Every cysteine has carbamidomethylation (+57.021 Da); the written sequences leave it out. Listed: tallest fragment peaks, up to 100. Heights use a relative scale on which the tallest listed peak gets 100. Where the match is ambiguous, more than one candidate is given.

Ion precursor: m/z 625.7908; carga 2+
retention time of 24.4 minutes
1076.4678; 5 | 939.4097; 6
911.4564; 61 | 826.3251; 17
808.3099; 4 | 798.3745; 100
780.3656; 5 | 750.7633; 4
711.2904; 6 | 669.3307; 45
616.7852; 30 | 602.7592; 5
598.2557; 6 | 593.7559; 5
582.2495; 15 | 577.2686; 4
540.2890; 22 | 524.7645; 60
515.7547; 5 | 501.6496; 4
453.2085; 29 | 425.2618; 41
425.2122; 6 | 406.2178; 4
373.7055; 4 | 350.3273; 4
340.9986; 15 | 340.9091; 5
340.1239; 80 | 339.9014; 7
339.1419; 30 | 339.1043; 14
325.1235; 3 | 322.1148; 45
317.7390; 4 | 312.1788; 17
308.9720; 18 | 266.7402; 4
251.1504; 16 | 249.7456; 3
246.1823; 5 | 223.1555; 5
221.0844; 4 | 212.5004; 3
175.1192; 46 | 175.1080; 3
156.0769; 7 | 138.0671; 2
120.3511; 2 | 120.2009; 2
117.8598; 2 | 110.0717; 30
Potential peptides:
1. SDHLEEDIHR, probability 0.99
Intensity explained: 80%; Source protein: Neurofilament medium polypeptide (NEFM, P07197); Position in protein: 175-184; Species: Homo sapiens; Stretches of unproven order: S1-D2
Peak annotations: imm H = 110.0717, y1+ = 175.1192, internal HL-CO = 223.1555, internal HL = 251.1504, y2+ = 312.1788, b3-H2O+ = 322.1148, b3+ = 340.1239, a4+ = 425.2122, y3+ = 425.2618, b4+ = 453.2085, y8-H2O++ = 515.7547, y8++ = 524.7645, y4+ = 540.2890, b5+ = 582.2495, precursor-H2O++ = 616.7852, y5+ = 669.3307, b6+ = 711.2904, y6-H2O+ = 780.3656, y6+ = 798.3745, b7-H2O+ = 808.3099, b7+ = 826.3251, y7+ = 911.4564, b8+ = 939.4097, b9+ = 1076.4678

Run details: Species sampled: Homo sapiens. Precursors were fragmented using HCD.